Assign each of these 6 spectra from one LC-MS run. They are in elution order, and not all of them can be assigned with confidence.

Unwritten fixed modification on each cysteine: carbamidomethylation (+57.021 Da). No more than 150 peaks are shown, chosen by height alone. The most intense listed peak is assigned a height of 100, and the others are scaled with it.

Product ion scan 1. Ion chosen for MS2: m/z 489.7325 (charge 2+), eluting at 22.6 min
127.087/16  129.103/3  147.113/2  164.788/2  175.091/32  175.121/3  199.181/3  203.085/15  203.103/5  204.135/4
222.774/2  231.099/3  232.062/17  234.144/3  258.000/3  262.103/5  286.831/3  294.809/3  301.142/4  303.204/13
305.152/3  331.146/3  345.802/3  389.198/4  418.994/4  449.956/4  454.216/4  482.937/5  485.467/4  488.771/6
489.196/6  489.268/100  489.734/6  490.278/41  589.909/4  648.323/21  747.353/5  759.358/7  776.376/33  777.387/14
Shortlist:
  DSEGTWRK - low, 55%
  AMQDAEVSK - very low, 25%
  something unlisted - very low, 20%
What each peak is under the best match: 129.10 is y1-H2O; 147.11 is y1; 489.73 is precursor++

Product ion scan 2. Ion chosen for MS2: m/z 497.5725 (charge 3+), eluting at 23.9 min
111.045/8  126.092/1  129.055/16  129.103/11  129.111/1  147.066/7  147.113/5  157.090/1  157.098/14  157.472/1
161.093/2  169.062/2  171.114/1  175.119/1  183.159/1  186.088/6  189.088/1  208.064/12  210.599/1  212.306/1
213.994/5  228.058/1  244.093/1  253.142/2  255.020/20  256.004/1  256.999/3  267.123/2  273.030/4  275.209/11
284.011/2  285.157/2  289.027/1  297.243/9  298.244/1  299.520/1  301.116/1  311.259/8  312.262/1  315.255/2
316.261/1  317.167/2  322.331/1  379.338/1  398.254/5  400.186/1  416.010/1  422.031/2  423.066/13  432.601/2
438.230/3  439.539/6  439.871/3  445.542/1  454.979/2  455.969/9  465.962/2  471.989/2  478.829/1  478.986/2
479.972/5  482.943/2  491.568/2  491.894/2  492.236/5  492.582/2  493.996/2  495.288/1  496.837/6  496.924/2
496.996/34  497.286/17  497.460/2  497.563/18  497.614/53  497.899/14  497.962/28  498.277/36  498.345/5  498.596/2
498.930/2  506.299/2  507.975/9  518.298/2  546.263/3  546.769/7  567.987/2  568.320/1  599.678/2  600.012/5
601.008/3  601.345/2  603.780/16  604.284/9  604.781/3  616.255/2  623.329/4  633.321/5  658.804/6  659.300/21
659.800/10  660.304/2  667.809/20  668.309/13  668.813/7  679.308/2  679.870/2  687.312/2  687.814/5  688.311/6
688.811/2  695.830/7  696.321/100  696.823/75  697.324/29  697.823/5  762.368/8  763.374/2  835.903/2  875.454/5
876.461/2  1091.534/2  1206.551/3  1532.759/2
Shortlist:
  VGQDSELEN[+0.9840]QDKK - fairly high, 95%
  VGQDSELENQ[+0.9840]DKK - very low, 5%
Explained intensity: 48%
Order taken from the database: S5-E6, Q10-D11
What each peak is under the best match: 129.10 is a2; 147.11 is y1; 157.10 is b2; 186.09 is internal GQ; 244.09 is internal QD; 275.21 is y2; 285.16 is b3; 301.12 is internal GQD; 317.17 is y5++; 400.19 is b4; 438.23 is y7++; 445.54 is y11+++; 491.57 is precursor-H2O+++; 491.89 is precursor-NH3+++; 518.30 is y4; 546.26 is y9++; 603.78 is y10++; 604.28 is y10++ isotope; 604.78 is y10++ 2nd isotope; 616.26 is b6; 633.32 is y5; 658.80 is y11-H2O++; 659.30 is y11-NH3++; 659.80 is y11-NH3++ isotope; 660.30 is y11-NH3++ 2nd isotope; 667.81 is y11++; 668.31 is y11++ isotope; 668.81 is y11++ 2nd isotope; 687.31 is y12-H2O++; 687.81 is y12-NH3++; 688.31 is y12-NH3++ isotope; 688.81 is y12-NH3++ 2nd isotope; 696.32 is y12++; 696.82 is y12++ isotope; 697.32 is y12++ 2nd isotope; 697.82 is y12++ 3rd isotope; 762.37 is y6; 763.37 is y6 isotope; 875.45 is y7; 876.46 is y7 isotope; 1091.53 is y9; 1206.55 is y10

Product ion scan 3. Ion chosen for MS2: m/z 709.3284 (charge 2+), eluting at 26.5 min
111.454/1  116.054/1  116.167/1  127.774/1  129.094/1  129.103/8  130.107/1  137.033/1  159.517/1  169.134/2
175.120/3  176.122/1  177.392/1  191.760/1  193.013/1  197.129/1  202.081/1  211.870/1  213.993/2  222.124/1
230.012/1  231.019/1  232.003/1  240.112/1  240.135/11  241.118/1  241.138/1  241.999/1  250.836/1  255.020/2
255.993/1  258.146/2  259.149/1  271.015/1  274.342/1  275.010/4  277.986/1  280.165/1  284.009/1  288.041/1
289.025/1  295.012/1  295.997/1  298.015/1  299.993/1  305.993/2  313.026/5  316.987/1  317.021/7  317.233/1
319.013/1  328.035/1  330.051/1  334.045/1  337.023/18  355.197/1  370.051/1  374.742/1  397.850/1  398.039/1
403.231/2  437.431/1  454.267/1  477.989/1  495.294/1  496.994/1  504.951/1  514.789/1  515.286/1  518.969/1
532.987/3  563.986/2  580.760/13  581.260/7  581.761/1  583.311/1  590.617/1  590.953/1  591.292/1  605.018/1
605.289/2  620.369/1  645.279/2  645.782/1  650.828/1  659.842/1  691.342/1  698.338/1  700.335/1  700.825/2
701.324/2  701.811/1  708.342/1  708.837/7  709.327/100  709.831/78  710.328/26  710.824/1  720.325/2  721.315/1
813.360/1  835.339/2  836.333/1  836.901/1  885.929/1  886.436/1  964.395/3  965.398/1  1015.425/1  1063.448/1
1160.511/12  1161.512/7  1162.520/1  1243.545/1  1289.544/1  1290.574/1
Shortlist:
  KEPVQ[+0.9840]DDSDLDR - high, 99%
Explained intensity: 76%
Order taken from the database: S8-D9, L10-D11
What each peak is: 169.13 is internal PV-CO; 175.12 is y1; 176.12 is y1 isotope; 197.13 is internal PV; 240.14 is b2-H2O; 241.14 is b2-H2O isotope; 258.15 is b2; 259.15 is b2 isotope; 355.20 is b3; 403.23 is y3; 454.27 is b4; 580.76 is y10++; 581.26 is y10++ isotope; 581.76 is y10++ 2nd isotope; 583.31 is b5; 605.29 is y5; 645.28 is y11++; 645.78 is y11++ isotope; 698.34 is b6; 700.34 is precursor-H2O++; 700.83 is precursor-NH3++; 701.32 is precursor-NH3++ isotope; 709.33 is precursor++; 709.83 is precursor++ isotope; 710.33 is precursor++ 2nd isotope; 710.82 is precursor++ 3rd isotope; 720.33 is y6; 813.36 is b7; 835.34 is y7; 964.40 is y8; 965.40 is y8 isotope; 1015.43 is b9; 1063.45 is y9; 1160.51 is y10; 1161.51 is y10 isotope; 1162.52 is y10 2nd isotope; 1243.55 is b11; 1289.54 is y11

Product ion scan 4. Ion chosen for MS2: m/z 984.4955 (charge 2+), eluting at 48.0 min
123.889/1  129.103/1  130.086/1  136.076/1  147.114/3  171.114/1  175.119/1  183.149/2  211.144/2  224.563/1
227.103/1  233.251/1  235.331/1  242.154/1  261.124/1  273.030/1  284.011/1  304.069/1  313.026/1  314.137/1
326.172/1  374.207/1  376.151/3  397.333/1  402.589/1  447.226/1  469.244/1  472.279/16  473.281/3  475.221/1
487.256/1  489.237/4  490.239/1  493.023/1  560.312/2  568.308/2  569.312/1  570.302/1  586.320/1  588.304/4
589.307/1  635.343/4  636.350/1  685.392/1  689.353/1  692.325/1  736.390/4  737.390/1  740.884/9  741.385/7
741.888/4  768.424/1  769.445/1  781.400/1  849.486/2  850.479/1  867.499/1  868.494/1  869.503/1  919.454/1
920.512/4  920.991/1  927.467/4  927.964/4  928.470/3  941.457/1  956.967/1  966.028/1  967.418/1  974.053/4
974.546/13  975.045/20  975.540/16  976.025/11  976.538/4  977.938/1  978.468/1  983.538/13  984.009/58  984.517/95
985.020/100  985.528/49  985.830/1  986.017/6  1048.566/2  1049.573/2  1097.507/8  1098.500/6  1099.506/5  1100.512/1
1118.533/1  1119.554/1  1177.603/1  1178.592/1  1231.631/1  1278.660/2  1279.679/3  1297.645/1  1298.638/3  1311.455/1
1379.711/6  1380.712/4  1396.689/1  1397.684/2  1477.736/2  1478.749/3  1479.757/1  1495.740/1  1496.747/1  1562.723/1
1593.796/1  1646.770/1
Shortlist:
  LPYDVTTEQALTYPEVK as its M+1 isotope - fairly high, 90%
Explained intensity: 70%
Order taken from the database: P14-V16
What each peak is: 129.10 is y1-H2O; 130.09 is y1-NH3; 136.08 is imm(Y); 147.11 is y1; 183.15 is a2; 211.14 is b2; 326.17 is internal PEV; 374.21 is b3; 376.15 is internal PYD; 472.28 is y4; 473.28 is y4 isotope; 475.22 is internal PYDV; 489.24 is b4; 490.24 is b4 isotope; 560.31 is a5; 570.30 is b5-H2O; 588.30 is b5; 589.31 is b5 isotope; 635.34 is y5; 636.35 is y5 isotope; 689.35 is b6; 736.39 is y6; 737.39 is y6 isotope; 849.49 is y7; 919.45 is b8; 920.51 is y8; 927.47 is y16++; 927.96 is y16++ isotope; 928.47 is y16++ 2nd isotope; 984.01 is precursor++; 984.52 is precursor++ isotope; 985.02 is precursor++ 2nd isotope; 985.53 is precursor++ 3rd isotope; 1048.57 is y9; 1049.57 is y9 isotope; 1118.53 is b10; 1177.60 is y10; 1231.63 is b11; 1278.66 is y11; 1379.71 is y12; 1380.71 is y12 isotope; 1477.74 is b13-H2O; 1478.75 is b13-H2O isotope; 1479.76 is b13-H2O 2nd isotope; 1495.74 is b13; 1496.75 is b13 isotope; 1593.80 is y14

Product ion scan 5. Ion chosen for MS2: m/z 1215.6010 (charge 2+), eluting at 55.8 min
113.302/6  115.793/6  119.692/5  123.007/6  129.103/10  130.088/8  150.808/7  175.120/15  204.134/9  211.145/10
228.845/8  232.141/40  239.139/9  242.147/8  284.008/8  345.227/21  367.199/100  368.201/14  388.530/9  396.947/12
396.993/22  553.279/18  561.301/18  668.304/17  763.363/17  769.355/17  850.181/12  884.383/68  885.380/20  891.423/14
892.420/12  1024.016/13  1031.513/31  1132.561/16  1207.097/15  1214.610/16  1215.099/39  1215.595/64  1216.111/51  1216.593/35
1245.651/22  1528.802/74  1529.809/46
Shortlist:
  [+42.0106]-TLQWDTDPSVLQLQSDSELGR - fairly high, 90%
Explained intensity: 66%
Order taken from the database: T1-D7, P8-V10, Q12-L13, S15-D16, S17-E18
What each peak is: 175.12 is y1; 232.14 is y2; 239.14 is b2-H2O; 345.23 is y3; 367.20 is b3-H2O; 368.20 is b3-H2O isotope; 553.28 is b4-H2O; 561.30 is y5; 668.30 is b5-H2O; 763.36 is y7; 769.36 is b6-H2O; 884.38 is b7-H2O; 885.38 is b7-H2O isotope; 891.42 is y8; 892.42 is y8 isotope; 1132.56 is y10; 1207.10 is precursor-NH3++; 1215.60 is precursor++; 1245.65 is y11; 1528.80 is y14; 1529.81 is y14 isotope

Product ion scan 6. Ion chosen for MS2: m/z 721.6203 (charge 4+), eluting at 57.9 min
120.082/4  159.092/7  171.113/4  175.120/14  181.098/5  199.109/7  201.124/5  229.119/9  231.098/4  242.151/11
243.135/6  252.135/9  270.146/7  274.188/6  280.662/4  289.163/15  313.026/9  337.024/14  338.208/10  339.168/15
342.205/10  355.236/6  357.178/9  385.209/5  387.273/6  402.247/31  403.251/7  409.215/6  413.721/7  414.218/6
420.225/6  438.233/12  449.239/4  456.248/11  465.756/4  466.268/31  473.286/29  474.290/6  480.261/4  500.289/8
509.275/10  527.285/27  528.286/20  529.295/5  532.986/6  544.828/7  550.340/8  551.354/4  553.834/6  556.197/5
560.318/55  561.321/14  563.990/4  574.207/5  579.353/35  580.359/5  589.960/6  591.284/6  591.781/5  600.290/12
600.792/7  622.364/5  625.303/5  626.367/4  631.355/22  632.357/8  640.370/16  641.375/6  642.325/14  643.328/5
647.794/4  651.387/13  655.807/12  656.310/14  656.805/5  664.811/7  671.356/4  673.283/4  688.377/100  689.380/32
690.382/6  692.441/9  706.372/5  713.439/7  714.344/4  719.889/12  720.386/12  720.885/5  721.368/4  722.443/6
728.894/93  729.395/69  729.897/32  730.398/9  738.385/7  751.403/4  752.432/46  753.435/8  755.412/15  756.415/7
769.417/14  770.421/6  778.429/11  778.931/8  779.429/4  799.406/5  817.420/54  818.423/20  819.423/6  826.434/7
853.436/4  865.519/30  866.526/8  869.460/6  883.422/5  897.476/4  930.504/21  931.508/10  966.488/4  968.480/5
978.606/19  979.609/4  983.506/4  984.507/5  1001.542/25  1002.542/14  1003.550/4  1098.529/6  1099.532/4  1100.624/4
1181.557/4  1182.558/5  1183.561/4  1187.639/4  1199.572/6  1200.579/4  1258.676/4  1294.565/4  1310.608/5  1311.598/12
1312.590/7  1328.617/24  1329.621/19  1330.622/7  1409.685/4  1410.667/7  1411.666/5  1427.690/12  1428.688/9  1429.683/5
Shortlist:
  LDLWNLNNDTEVPTASVAIEGASALNR - high, 99%
Explained intensity: 65%
Order taken from the database: L1-D2, W4-N5, P13-T14, S16-V17
What each peak is: 159.09 is imm(W); 171.11 is internal VA; 175.12 is y1; 181.10 is internal PT-H2O; 199.11 is internal PT; 201.12 is a2; 229.12 is b2; 231.10 is internal TE; 243.14 is internal IE; 252.14 is internal PTA-H2O; 270.15 is internal PTA; 280.66 is y5++; 289.16 is y2; 342.21 is b3; 357.18 is internal PTAS; 402.25 is y3; 403.25 is y3 isotope; 409.22 is y8++; 414.22 is internal LWN; 456.25 is internal PTASV; 465.76 is y9++; 473.29 is y4; 474.29 is y4 isotope; 527.29 is internal PTASVA; 560.32 is y5; 561.32 is y5 isotope; 625.30 is b5-NH3; 631.36 is y6; 632.36 is y6 isotope; 642.33 is b5; 643.33 is b5 isotope; 671.36 is y7-NH3; 688.38 is y7; 689.38 is y7 isotope; 690.38 is y7 2nd isotope; 719.89 is y15-H2O++; 720.39 is y15-H2O++ isotope; 720.89 is y15-H2O++ 2nd isotope; 728.89 is y15++; 729.40 is y15++ isotope; 729.90 is y15++ 2nd isotope; 730.40 is y15++ 3rd isotope; 738.39 is b6-NH3; 755.41 is b6; 756.42 is b6 isotope; 769.42 is y16-H2O++; 778.43 is y16++; 778.93 is y16++ isotope; 779.43 is y16++ 2nd isotope; 799.41 is y8-H2O; 817.42 is y8; 818.42 is y8 isotope; 819.42 is y8 2nd isotope; 869.46 is b7; 930.50 is y9; 931.51 is y9 isotope; 983.51 is b8; 984.51 is y10-NH3; 1001.54 is y10; 1002.54 is y10 isotope; 1003.55 is y10 2nd isotope; 1098.53 is b9; 1099.53 is b9 isotope; 1181.56 is b10-H2O; 1182.56 is b10-NH3; 1183.56 is b10-NH3 isotope; 1187.64 is y12; 1199.57 is b10; 1200.58 is b10 isotope; 1258.68 is y13; 1310.61 is b11-H2O; 1311.60 is b11-NH3; 1328.62 is b11; 1329.62 is b11 isotope; 1330.62 is b11 2nd isotope; 1409.69 is b12-H2O; 1410.67 is b12-NH3; 1411.67 is b12-NH3 isotope; 1427.69 is b12; 1428.69 is b12 isotope; 1429.68 is b12 2nd isotope

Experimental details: Organism of origin: Homo sapiens. Digestion was done with trypsin. Ions fragmented via HCD.